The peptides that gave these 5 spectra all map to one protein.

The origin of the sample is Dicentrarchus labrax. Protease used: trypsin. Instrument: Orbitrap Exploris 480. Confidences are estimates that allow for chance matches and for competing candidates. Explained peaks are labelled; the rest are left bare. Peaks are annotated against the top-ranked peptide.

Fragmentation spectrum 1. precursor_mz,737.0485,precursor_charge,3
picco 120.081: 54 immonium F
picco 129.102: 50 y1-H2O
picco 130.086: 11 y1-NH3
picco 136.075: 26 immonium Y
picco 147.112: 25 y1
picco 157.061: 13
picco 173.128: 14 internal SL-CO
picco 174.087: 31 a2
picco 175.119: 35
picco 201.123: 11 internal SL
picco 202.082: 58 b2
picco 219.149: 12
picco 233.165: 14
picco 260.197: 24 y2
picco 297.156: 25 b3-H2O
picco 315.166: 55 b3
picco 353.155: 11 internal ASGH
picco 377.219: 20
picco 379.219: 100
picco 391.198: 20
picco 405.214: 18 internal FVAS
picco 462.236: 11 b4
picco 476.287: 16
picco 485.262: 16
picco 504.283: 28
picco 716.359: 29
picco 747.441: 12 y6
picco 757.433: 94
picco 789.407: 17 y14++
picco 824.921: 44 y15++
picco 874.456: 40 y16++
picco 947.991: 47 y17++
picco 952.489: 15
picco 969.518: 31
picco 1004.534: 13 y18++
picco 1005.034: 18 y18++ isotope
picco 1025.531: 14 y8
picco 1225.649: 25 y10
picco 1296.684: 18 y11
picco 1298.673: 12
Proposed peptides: {"NSLFVASGHASLYDMKVELK": "99%"}

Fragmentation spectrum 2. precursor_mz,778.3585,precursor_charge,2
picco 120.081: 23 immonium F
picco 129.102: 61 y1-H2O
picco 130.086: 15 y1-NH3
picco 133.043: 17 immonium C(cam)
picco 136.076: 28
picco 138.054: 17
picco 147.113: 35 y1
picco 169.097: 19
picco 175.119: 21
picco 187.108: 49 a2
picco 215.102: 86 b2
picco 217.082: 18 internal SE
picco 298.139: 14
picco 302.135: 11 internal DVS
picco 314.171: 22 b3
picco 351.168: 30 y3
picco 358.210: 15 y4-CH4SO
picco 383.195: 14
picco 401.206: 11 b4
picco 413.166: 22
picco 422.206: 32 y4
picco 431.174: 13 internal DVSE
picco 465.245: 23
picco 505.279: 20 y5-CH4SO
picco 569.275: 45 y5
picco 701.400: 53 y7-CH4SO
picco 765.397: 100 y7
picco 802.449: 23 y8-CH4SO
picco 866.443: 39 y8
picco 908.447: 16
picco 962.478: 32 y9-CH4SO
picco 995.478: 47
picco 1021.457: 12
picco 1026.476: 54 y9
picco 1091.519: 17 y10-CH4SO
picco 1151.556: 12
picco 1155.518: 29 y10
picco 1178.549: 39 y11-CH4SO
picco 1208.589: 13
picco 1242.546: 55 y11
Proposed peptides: {"VDVSEC[Carbamidomethyl]TPVFAGM[Oxidation]K": "99%"}

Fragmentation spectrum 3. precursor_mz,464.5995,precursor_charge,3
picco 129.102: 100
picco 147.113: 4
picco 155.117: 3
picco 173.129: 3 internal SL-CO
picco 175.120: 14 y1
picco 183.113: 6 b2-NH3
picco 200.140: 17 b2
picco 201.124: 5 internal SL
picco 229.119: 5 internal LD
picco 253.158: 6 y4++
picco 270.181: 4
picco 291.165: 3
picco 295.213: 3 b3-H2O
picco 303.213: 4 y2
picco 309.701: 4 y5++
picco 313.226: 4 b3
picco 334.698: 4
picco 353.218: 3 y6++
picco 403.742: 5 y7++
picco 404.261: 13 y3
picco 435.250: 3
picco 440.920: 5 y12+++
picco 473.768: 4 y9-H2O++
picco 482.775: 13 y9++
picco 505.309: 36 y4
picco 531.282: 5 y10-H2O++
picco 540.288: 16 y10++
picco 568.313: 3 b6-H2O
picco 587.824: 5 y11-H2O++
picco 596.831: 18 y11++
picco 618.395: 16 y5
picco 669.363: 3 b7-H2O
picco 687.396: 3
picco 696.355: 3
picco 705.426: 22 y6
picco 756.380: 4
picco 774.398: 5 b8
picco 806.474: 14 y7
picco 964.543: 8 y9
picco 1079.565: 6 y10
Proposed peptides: {"AKLDGTTSLTTKR": "99%"}

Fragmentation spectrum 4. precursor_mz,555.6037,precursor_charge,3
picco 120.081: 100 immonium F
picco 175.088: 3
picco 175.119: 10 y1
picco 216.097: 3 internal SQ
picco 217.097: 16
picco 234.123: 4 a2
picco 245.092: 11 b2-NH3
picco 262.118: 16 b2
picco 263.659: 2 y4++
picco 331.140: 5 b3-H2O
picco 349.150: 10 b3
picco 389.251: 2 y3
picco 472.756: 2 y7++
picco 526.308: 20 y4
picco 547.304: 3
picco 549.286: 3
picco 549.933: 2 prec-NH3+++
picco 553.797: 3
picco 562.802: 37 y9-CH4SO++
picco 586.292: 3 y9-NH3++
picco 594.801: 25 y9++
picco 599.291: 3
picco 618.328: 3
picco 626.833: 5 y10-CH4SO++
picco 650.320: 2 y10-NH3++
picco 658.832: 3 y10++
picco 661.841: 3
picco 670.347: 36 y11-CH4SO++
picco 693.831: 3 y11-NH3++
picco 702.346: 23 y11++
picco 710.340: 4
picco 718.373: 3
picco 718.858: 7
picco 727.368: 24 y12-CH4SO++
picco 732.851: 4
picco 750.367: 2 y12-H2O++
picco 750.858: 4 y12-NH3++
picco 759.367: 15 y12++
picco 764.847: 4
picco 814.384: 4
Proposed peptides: {"FNSQPM[Oxidation]RFDHTIR": "99%"}

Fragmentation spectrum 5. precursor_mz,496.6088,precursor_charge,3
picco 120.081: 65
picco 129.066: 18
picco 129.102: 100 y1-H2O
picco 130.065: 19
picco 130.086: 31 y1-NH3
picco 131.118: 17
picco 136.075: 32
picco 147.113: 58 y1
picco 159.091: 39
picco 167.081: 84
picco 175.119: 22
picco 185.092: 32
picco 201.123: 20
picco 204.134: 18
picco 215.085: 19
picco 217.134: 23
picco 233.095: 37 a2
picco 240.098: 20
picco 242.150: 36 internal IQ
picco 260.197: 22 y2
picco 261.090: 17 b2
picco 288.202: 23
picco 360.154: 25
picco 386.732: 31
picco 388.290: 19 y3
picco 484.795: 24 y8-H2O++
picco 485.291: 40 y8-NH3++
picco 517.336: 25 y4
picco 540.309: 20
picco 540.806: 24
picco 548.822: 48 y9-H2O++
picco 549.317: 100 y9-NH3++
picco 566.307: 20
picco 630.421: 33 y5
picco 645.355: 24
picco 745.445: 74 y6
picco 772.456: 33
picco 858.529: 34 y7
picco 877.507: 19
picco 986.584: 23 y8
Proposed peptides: {"EMIQQIDLEKLK": "99%"}

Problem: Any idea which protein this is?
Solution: Vitellogenin domain-containing protein (apobb.1, A0A8C4GX89).